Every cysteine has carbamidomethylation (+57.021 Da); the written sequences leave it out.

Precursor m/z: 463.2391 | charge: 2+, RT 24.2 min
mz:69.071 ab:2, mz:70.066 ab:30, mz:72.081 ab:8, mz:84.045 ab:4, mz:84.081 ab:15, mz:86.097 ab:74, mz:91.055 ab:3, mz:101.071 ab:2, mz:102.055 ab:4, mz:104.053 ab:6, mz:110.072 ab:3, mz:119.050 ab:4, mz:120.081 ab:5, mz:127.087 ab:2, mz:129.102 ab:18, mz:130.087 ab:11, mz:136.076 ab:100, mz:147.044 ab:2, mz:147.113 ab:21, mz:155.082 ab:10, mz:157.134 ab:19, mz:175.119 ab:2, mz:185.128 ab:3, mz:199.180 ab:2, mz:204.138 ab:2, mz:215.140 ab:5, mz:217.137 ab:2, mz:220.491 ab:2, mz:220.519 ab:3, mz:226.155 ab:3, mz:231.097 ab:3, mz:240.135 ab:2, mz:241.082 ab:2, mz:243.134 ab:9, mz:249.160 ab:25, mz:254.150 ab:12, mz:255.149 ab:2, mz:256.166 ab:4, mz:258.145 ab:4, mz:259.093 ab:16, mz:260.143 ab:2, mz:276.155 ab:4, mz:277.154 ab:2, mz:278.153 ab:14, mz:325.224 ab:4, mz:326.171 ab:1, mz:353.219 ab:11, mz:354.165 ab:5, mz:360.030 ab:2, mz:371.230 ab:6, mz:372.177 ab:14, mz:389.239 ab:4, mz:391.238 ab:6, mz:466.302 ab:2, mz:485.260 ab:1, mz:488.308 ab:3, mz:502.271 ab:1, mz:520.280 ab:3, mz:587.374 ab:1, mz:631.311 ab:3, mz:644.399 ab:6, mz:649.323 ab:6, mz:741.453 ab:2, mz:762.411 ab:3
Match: YIEELMK (confidence 0.99)
Mods: none
Monoisotopic mass: 924.4627 Da
Cleavages seen: 6 of 6
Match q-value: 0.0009
From protein: Hydroxymethyldihydropterin pyrophosphokinase-dihydropteroate synthase (PF3D7_0810800, Q8IAU3)
Residues: 186-192
Species: Plasmodium falciparum
Fragment matches: 84.045: imm(E-H2O), 84.081: imm(K-NH3), 86.097: imm(L/I), 102.055: imm(E), 104.053: imm(M), 129.102: y1-H2O, 130.087: y1-NH3, 136.076: imm(Y), 147.113: y1, 215.140: internal IE-CO, 231.097: internal EE-CO, 241.082: internal EE-H2O, 243.134: internal IE, 249.160: a2, 259.093: internal EE, 260.143: y2-H2O, 277.154: b2, 278.153: y2, 354.165: internal IEE-H2O, 372.177: internal IEE, 391.238: y3, 485.260: internal IEEL, 502.271: y4-H2O, 520.280: y4, 631.311: y5-H2O, 649.323: y5, 762.411: y6

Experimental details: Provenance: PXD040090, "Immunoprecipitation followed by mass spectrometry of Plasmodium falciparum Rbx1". The sample was obtained from Plasmodium falciparum 3D7. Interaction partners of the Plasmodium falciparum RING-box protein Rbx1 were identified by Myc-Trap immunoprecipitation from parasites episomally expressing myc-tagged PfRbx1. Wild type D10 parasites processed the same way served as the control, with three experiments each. The protein sample was treated with trypsin for digestion. Recorded with HCD fragmentation (instrument: Q Exactive HF).